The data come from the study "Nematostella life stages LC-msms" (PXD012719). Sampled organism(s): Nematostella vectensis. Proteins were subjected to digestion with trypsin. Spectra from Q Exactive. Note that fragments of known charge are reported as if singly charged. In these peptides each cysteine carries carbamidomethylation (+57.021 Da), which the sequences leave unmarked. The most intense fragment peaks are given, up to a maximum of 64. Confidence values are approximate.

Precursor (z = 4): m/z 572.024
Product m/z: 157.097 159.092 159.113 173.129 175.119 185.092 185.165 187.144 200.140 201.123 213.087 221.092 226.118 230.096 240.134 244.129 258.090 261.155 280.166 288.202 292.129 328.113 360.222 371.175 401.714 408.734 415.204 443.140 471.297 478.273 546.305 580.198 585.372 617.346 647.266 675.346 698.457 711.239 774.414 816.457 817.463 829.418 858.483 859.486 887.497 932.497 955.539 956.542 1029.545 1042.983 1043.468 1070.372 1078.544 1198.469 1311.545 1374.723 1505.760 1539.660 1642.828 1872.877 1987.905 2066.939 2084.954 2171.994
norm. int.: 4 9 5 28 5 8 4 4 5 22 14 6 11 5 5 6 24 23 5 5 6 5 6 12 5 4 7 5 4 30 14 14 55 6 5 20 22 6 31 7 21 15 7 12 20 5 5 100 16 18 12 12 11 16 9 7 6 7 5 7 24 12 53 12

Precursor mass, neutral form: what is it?
It comes to 2284.067 Da, via (m/z − 1.00728) × 4.

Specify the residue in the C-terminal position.
Lysine, K.

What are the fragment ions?
261.16: y2 +NK, 360.22: y3 +V, 546.31: y4 +W, 675.35: y5 +E, 774.41: y6 +V, 887.50: y7 +I, 1374.72: y11, 1505.76: y12 +M, 1642.83: y13 +H, 1872.88: y15 +DD, 1987.91: y16 +D, 2084.95: y17 +P, 1042.98: y17^2, 2171.99: y18 +S, 201.12: b2 +LS, 244.13: y2-17, 2066.94: y17-18, 280.17: b3-18, 173.13: a2, 328.11: internal-PDD, 443.14: internal-PDDD, 580.20: internal-PDDDH, 711.24: internal-PDDDHM, 159.09: imm(W)

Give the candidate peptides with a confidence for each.
1. LSPDDDHMTEEKIVEWVNK (high)

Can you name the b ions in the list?
b2.